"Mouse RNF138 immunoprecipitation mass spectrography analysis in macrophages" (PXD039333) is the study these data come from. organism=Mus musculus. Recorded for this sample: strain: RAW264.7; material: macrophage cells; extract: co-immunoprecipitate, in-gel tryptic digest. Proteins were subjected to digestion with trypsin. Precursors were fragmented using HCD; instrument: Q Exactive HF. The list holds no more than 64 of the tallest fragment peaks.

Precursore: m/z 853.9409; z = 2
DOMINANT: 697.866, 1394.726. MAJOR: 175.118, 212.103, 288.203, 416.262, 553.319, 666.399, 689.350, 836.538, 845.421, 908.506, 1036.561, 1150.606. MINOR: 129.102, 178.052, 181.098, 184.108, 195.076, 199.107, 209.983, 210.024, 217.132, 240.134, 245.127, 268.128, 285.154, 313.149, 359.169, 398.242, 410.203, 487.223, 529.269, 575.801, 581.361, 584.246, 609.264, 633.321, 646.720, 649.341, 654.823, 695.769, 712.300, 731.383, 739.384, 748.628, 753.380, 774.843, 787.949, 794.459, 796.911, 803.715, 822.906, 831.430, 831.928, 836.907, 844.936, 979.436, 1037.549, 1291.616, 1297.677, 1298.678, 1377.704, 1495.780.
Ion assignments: 697.866 (y11++); 1394.726 (y11+); 553.319 (y4+); 416.262 (y3+); 212.103 (b2+); 1150.606 (y9+); 175.118 (y1+); 908.506 (y7+); 288.203 (y2+); 1036.561 (y8+); 666.399 (y5+); 689.350 (y11-NH3++); 845.421 (prec-NH3++); 794.459 (y6+); 313.149 (b3+); 184.108 (a2+); 1495.780 (y12+); 575.801 (y9++); 217.132 (internal PF-CO); 844.936 (prec-H2O++); 359.169 (internal PFN); 1377.704 (y11-NH3+); 1291.616 (b11+); 649.341 (y10++); 245.127 (internal PF); 796.911 (y13++); 1298.678 (y10+ M+1); 285.154 (a3+); 1297.677 (y10+); 739.384 (y12-H2O++); 410.203 (b4+); 181.098 (internal PT-H2O); 199.107 (internal PT)
Suggested sequence: (+57.02)-GPTPFNQNQLHQLR, 0.85
Modified residues: carbamidomethylation on the N-terminus
Formula: C74H115N25O22
Monoisotopic mass: 1705.8649 Da
Mass error: +1.4 ppm
Explained intensity: 71%
Bond coverage: 13 of 13
From protein: SWI/SNF-related matrix-associated actin-dependent regulator of chromatin subfamily A member 4 (Smarca4, Q3TKT4)
Location: 168-181
Taxon: Mus musculus
Precursor neutral mass: 1705.867 Da